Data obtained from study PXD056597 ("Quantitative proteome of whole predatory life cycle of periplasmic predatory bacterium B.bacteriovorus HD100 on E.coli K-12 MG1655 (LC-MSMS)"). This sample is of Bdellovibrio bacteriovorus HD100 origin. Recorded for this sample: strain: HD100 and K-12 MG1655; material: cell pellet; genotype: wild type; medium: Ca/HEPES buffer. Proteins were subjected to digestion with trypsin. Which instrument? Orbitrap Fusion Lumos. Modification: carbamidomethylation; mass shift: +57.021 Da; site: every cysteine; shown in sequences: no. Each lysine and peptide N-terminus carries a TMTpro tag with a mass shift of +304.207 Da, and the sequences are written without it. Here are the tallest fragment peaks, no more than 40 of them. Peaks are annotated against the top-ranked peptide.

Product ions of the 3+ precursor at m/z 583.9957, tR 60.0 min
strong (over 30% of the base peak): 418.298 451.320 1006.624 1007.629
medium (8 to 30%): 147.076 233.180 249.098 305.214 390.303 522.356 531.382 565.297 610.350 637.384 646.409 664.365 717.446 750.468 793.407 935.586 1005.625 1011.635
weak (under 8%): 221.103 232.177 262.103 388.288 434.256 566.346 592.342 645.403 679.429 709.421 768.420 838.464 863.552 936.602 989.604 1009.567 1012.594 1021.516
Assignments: 451.320 -> y1 +K | 610.350 -> b3 +FAS | 709.421 -> b4 +V | 838.464 -> b5 +E | 592.342 -> b3-18 | 305.214 -> cleaved tag
Call: FASVETVNM[Oxidation]K
Reliability: 90%
PTMs: oxidation on M9
Monoisotopic mass: 1748.9628 Da
Bond coverage: 4 of 9
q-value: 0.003
Species: Bdellovibrio bacteriovorus